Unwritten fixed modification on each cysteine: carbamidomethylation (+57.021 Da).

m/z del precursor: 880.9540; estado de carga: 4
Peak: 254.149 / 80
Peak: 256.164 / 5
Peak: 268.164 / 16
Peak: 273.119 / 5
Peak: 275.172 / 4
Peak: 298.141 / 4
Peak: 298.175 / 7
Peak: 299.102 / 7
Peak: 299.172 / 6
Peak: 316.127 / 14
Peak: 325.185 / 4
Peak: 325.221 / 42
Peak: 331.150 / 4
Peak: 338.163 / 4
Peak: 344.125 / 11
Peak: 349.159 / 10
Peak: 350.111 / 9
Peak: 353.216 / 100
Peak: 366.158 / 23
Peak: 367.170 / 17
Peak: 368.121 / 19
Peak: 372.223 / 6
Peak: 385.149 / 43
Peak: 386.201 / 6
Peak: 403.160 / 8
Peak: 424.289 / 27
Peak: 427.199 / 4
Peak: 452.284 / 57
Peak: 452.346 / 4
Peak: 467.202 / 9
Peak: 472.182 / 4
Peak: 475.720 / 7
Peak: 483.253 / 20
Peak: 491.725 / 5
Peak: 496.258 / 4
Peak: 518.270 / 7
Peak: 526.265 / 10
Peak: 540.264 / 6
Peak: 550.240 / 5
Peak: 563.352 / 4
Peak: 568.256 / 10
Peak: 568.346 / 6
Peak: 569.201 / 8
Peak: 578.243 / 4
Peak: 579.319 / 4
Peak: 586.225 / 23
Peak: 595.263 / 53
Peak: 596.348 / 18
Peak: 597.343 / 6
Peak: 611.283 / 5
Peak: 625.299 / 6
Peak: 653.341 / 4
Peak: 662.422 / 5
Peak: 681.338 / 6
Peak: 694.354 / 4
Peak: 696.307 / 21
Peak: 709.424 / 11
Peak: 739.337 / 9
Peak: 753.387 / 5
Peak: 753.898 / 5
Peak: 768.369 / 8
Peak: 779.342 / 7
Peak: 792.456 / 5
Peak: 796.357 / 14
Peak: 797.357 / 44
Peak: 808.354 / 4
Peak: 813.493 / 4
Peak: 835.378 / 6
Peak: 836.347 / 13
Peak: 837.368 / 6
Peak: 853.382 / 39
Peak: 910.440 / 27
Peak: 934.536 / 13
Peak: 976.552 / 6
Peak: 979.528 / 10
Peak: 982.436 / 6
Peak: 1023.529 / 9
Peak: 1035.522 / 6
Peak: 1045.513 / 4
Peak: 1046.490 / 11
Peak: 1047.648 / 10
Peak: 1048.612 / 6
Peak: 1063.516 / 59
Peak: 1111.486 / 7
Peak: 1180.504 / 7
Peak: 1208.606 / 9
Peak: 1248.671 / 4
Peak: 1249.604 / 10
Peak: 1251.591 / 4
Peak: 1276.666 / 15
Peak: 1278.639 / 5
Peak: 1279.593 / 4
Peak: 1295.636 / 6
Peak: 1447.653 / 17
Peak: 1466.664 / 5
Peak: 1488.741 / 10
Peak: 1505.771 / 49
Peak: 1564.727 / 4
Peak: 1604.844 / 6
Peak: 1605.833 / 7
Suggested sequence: GPIPMDGANPIWESVPGVVVPLSGQLITTPMHPN (confidence 0.99)
Mods: none
Formula: C159H250N40O46S2
Theoretical neutral mass: 3519.7894 Da
Mass error: -0.7 ppm
Intensity explained: 68%
Cleavages seen: 18 of 33
Neutral mass: 3519.787 Da
Cleavage: one end was not made by the enzyme
Residues whose order the peaks leave open: G1-I3, P4-M5, G7-A8, P10-I11, E13-V15, P16-V19, P21-L22, G24-Q25, P30-M31, H32-N34
Matched peaks: internal VPG 254.149, internal GVV 256.164, b3 268.164, internal SGQ 273.119, internal PLS 298.175, internal GQL 299.172, internal NPI 325.185, internal PMD 344.125, y3-H2O 349.159, internal VPGV 353.216, internal PMH 366.158, y3 367.170, internal WES-H2O 385.149, internal LSGQ 386.201, internal WES 403.160, internal PGVVV 452.284, internal TPMH 467.202, internal PMDGA 472.182, internal PLSGQ 483.253, b5 496.258, internal PIWE 526.265, y5-NH3 578.243, internal PMDGAN 586.225, y5 595.263, b6 611.283, y6 696.307, b8 739.337, y14²⁺ 753.387, y7-H2O 779.342, y7 797.357, b9-H2O 835.378, b9-NH3 836.347, b9 853.382, y8 910.440, y9 1023.529, a11 1035.522, b11-H2O 1045.513, b11-NH3 1046.490, b11 1063.516, y11 1208.606, b12 1249.604, y12 1295.636, b14-H2O 1447.653, y14-NH3 1488.741, y14 1505.771, b15 1564.727, y15 1604.844

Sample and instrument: The material is from Nitrospira moscoviensis. Sample conditions: run type: fraction series; strain: M-1; genome: NZ_CP011801.1; material: cells; medium: NOB mineral salts medium with nitrite; setting: membrane bioreactor, steady state; extract: soluble protein fraction, high pH reversed-phase fractionated; fraction: high pH fraction 8. Enzymatic digestion was performed using trypsin. Spectra from Q Exactive.